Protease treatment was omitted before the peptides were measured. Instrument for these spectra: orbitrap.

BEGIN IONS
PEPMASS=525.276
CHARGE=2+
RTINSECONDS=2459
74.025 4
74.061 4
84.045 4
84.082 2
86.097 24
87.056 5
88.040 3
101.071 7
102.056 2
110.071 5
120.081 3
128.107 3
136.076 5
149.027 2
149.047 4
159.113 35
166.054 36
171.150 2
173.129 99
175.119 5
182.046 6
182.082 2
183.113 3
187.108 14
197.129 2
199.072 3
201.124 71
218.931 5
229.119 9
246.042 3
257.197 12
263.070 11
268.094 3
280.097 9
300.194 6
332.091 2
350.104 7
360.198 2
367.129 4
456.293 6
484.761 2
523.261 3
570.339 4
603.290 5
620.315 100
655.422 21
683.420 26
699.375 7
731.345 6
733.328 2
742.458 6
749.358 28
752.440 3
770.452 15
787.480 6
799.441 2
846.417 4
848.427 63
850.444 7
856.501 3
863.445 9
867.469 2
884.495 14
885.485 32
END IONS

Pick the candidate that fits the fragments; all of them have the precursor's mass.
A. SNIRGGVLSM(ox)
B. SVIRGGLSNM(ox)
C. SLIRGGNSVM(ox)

It's B: SVIRGGLSNM(ox).

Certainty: 99%
Labelled peaks: 166.054 -> y1, 280.097 -> y2, 367.129 -> y3, 863.445 -> y8, 187.108 -> b2, 300.194 -> b3, 456.293 -> b4, 570.339 -> b6, 683.420 -> b7, 770.452 -> b8, 884.495 -> b9, 102.056 -> y1-CH4SO, 263.070 -> y2-NH3, 350.104 -> y3-NH3, 733.328 -> y7-NH3, 799.441 -> y8-CH4SO, 846.417 -> y8-NH3, 752.440 -> b8-H2O, 867.469 -> b9-NH3, 159.113 -> a2, 655.422 -> a7, 742.458 -> a8, 856.501 -> a9, 86.097 -> imm. L/I, 87.056 -> imm. N